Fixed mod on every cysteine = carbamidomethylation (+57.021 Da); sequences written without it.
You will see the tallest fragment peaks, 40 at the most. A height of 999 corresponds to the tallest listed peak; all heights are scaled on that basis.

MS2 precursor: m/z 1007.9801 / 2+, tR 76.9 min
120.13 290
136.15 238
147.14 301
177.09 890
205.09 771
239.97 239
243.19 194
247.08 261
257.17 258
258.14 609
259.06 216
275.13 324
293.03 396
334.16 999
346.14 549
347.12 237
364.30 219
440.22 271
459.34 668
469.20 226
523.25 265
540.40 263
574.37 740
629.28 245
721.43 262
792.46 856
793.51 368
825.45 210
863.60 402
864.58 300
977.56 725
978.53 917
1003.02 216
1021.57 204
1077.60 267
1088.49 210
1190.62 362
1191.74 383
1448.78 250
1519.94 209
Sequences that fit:
* GFEYAEQNVNAAFDLAQK | very strong
Monoisotopic mass: 2013.9432 Da
Explained intensity: 67%
Backbone bonds with an ion: 12 of 17
Observed mass: 2013.946 Da
Order taken from the database: G1-F2, Y4-Q7, N8-V9
Fragment ions:
| m/z | ion |
|---|---|
| 334.16 | b3 |
| 177.09 | a2 |
| 792.46 | y7 |
| 205.09 | b2 |
| 574.37 | y5 |
| 977.56 | y9 |
| 459.34 | y4 |
| 258.14 | y2-17 |
| 346.14 | y3 |
| 863.60 | y8 |
| 793.51 | y7 13C |
| 1190.62 | y11 |
| 275.13 | y2 |
| 147.14 | y1 |
| 120.13 | imm. F |
| 540.40 | a5 |
| 721.43 | y6 |
| 257.17 | y2-18 |
| 136.15 | imm. Y |
| 469.20 | a4 |
| 825.45 | b7 |
| 1021.57 | b9-17 |

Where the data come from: Origin (species): Methylorubrum extorquens PA1. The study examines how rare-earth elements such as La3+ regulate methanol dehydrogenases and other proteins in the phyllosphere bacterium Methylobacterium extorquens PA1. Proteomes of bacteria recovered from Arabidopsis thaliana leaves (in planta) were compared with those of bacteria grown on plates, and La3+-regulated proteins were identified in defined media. Sample details: strain: PA1; material: bacterial cells; setting: in planta (Arabidopsis thaliana phyllosphere). Proteins were proteolysed with trypsin. Mass spectrometer Orbitrap Fusion, fragmentation HCD. Fragments were measured at unit resolution, so match them within 0.5 m/z.